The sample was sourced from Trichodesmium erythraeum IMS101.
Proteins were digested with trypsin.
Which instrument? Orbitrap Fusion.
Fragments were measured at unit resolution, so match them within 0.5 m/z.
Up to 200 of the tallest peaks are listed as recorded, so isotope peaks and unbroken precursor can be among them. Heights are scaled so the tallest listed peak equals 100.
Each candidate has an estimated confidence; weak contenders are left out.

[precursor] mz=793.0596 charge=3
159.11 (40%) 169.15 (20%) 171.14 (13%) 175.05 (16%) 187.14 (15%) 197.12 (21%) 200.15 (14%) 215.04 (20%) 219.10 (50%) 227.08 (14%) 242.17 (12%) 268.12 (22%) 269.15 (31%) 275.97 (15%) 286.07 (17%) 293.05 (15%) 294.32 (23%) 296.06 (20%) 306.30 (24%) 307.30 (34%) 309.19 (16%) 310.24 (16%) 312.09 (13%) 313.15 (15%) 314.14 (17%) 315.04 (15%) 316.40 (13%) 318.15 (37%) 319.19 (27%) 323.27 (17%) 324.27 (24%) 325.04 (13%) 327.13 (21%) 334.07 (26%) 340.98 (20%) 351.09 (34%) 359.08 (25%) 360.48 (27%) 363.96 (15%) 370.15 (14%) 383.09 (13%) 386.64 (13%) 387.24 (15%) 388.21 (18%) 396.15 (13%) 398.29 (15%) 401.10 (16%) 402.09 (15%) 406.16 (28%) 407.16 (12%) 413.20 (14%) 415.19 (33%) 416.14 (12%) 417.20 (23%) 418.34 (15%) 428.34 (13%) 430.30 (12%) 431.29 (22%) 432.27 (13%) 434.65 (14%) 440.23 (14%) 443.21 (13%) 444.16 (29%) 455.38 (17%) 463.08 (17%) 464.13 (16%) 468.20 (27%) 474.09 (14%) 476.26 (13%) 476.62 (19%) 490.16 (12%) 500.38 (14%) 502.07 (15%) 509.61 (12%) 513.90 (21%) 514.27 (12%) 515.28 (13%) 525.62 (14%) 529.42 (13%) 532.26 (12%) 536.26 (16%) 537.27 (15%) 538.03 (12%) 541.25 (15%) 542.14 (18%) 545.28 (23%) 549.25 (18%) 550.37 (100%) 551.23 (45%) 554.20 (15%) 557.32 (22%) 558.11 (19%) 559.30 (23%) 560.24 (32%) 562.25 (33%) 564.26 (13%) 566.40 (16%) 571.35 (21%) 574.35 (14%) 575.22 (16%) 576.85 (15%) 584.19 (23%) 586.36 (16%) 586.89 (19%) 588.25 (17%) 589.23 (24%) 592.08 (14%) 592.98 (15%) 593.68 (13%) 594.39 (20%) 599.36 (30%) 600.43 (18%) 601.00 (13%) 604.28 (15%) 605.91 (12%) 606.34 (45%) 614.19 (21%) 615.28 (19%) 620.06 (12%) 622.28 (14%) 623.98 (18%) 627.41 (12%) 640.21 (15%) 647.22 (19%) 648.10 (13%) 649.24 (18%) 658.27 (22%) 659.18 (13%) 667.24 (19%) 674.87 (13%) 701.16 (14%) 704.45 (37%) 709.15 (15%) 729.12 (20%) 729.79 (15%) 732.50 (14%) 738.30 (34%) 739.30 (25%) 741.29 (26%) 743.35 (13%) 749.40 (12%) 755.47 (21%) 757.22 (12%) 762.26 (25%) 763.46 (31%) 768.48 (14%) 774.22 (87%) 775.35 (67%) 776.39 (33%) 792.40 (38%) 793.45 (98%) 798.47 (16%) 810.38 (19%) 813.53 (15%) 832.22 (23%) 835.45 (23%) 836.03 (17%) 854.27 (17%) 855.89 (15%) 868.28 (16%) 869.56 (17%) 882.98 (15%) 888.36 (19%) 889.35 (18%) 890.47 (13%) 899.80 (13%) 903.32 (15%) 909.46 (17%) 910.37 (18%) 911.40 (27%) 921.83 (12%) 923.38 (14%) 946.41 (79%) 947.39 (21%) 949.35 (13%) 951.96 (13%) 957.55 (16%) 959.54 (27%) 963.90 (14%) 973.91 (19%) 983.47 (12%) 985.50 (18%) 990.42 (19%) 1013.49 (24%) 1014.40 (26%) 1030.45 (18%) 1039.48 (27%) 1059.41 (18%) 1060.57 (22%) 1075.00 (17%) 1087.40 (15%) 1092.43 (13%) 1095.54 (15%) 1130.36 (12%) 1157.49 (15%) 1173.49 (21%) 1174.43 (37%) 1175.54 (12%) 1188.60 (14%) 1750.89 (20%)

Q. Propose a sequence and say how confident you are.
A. AFVLPVAFGWDDLGDWNGLER
Match probability: 99%

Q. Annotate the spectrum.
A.
mz,ion
159.11,W immonium
175.05,y1
219.10,b2
318.15,b3
413.20,b4-18
417.20,y3
431.29,b4
588.25,y5
599.36,a6
627.41,b6
738.30,y12^2+
774.22,y6
889.35,y7
890.47,y7 isotope
946.41,y8
947.39,y8 isotope
973.91,y17^2+
1030.45,y18^2+
1059.41,y9
1174.43,y10
1175.54,y10 isotope